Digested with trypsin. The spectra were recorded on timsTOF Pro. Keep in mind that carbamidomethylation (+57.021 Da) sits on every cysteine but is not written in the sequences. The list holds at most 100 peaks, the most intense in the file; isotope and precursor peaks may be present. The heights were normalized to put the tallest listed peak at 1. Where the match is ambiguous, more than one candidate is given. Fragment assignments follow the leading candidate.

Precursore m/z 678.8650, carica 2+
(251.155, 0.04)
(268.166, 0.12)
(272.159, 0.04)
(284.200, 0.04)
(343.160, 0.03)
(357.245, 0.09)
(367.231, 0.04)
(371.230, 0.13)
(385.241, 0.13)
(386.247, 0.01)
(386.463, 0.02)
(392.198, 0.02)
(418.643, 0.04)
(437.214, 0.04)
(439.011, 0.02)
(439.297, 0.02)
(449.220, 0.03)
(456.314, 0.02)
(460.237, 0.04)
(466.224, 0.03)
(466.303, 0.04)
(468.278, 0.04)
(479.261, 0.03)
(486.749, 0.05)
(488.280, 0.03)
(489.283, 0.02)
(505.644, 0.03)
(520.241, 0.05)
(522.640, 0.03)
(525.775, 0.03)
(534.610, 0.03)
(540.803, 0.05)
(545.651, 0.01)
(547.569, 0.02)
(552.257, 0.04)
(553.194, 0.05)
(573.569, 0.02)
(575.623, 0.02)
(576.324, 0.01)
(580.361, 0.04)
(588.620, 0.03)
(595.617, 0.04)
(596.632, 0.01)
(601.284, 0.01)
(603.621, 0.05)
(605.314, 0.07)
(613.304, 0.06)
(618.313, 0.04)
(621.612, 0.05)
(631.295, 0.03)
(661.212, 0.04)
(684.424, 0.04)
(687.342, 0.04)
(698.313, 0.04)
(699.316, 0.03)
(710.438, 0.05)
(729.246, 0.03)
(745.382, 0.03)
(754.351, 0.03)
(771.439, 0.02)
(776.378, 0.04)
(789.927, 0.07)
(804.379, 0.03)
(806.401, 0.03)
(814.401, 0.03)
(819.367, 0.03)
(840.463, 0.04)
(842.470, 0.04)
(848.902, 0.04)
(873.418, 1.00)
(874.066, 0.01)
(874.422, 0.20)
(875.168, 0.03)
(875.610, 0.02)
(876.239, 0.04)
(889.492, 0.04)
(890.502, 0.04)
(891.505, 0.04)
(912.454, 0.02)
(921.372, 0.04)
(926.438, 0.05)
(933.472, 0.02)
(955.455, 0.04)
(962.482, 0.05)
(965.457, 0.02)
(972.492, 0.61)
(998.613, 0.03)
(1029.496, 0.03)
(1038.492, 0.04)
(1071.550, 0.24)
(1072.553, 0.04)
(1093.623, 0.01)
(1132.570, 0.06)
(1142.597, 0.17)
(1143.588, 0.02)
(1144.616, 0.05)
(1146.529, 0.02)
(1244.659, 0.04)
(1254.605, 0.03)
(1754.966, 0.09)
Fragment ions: {"613.304": "y(5)", "776.378": "y(6)", "873.418": "y(7)", "437.214": "y(7)^2", "972.492": "y(8)", "486.749": "y(8)^2", "1071.550": "y(9)", "1142.597": "y(10)", "385.241": "b(4)", "392.198": "y(3)-17", "449.220": "y(4)-17", "955.455": "y(8)-17", "268.166": "b(3)-18", "367.231": "b(4)-18", "466.303": "b(5)-18", "357.245": "a(4)", "272.159": "int TAV", "371.230": "int TAVV", "386.247": "b(4)+i", "874.422": "y(7)+i", "1072.553": "y(9)+i"}
Suggested sequence: ITAVVPYFGYAR
Certainty: confident, 99%
Other possibilities: none in contention
Modifications: none
Calculated mass: 1355.7238 Da
Mass error: -6.1 ppm
Matched intensity: 54%
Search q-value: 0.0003
Order not shown by the fragments: I1-T2, F8-R12